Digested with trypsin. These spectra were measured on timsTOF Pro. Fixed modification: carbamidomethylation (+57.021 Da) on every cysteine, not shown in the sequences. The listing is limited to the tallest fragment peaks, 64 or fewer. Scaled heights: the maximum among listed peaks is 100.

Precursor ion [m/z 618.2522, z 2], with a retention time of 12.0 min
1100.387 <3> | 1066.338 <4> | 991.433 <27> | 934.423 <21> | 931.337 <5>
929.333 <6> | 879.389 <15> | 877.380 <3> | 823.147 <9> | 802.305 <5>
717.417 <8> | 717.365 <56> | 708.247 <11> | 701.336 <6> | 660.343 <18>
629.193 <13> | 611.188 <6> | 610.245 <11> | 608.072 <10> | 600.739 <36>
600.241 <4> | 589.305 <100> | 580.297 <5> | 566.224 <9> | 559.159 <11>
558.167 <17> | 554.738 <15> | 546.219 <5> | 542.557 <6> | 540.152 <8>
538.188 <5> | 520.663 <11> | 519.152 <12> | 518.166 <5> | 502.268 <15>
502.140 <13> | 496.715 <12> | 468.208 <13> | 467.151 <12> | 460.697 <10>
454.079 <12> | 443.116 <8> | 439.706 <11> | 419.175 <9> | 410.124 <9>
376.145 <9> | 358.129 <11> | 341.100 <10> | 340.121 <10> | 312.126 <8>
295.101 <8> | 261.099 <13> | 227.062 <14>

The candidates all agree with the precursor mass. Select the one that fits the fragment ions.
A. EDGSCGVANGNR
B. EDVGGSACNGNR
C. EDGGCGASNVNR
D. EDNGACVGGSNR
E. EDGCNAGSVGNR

C, i.e. EDGGCGASNVNR. b and y ion matches: 2 for A, 1 for B, 8 for C, 3 for D and 4 for E.

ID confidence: 99%
Peaks accounted for:
- 227.06: b2-18
- 502.27: y4
- 519.15: b5
- 558.17: b6-18
- 589.31: y5
- 629.19: b7-18
- 660.34: y6
- 717.37: y7
- 877.38: y8
- 929.33: b10-18
- 934.42: y9
- 991.43: y10